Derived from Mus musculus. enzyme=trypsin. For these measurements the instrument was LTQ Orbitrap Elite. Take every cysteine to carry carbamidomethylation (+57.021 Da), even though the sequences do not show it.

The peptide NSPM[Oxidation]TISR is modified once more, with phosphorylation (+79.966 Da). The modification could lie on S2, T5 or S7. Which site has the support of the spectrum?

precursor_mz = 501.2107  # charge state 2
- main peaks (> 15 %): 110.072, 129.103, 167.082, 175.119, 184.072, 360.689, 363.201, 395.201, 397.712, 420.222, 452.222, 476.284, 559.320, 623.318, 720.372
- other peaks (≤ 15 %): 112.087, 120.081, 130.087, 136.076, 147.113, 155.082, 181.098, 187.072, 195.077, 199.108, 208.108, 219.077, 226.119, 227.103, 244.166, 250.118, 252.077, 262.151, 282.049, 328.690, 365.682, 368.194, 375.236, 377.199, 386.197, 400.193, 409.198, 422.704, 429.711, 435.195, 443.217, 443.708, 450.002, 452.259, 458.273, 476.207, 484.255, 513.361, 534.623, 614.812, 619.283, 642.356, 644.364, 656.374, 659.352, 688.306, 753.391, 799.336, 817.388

Checked against y(6) 2+ at 360.689, y(4) at 476.284 and y(6) at 720.372: S2 fits, no fit for T5. It is S2, and not S7, that fits y(6) 2+ at 360.689, y(4) at 476.284 and y(6) at 720.372. With the modification at S2, the peptide reads NS[Phospho]PM[Oxidation]TISR.

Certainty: near certain
Explained peaks: 452.222 (precursor-H3PO4 2+) | 476.284 (y(4)) | 360.689 (y(6) 2+) | 395.201 (y(7)-H3PO4 2+) | 720.372 (y(6)) | 184.072 (b(2)-H3PO4) | 559.320 (y(5)-CH4SO) | 175.119 (y(1)) | 623.318 (y(5)) | 328.690 (y(6)-CH4SO 2+) | 656.374 (y(6)-CH4SO) | 375.236 (y(3)) | 458.273 (y(4)-H2O) | 112.087 (R-NH3 immonium) | 262.151 (y(2)) | 282.049 (b(2))